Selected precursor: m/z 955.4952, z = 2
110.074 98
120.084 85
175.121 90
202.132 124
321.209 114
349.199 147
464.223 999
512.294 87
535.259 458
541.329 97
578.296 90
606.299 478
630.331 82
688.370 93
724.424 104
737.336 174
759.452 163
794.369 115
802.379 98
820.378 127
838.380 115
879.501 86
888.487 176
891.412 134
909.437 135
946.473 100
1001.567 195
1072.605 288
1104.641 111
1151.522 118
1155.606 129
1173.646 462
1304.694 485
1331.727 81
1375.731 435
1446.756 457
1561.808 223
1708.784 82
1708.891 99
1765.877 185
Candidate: (itraq4)-GFDAAMTALEMVQLLR, 99%
PTMs: an iTRAQ 4-plex tag on the N-terminus; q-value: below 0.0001; Protein match: 6,7-dimethyl-8-ribityllumazine synthase (ribH, B5ELV8); Position in protein: 137-152; Protein's organism: Acidithiobacillus ferrooxidans; Observed mass: 1908.976 Da; Residues whose order the peaks leave open: M11-L15
Peaks accounted for: y1+ 175.121, b1+ 202.132, a2+ 321.209, b2+ 349.199, b3+ 464.223, b4+ 535.259, b5+ 606.299, y12++ 688.370, b6+ 737.336, y6+ 759.452, b7-H2O+ 820.378, b7+ 838.380, y7+ 888.487, b8-H2O+ 891.412, b8+ 909.437, parent-H2O++ 946.473, y8+ 1001.567, y9+ 1072.605, b10+ 1151.522, y10+ 1173.646, y11+ 1304.694, y12+ 1375.731, y13+ 1446.756, y14+ 1561.808, y15+ 1708.891

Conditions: Material from Acidithiobacillus ferrooxidans ATCC 53993 was analysed. Sample details: strain: ATCC 53993; material: cells; itraq mix: control (114), adapted to 100 mM CdSO4 (115), 60 min shock in 75 mM CdSO4 (116). The digest was prepared with trypsin. The mass spectrometer was TripleTOF 5600.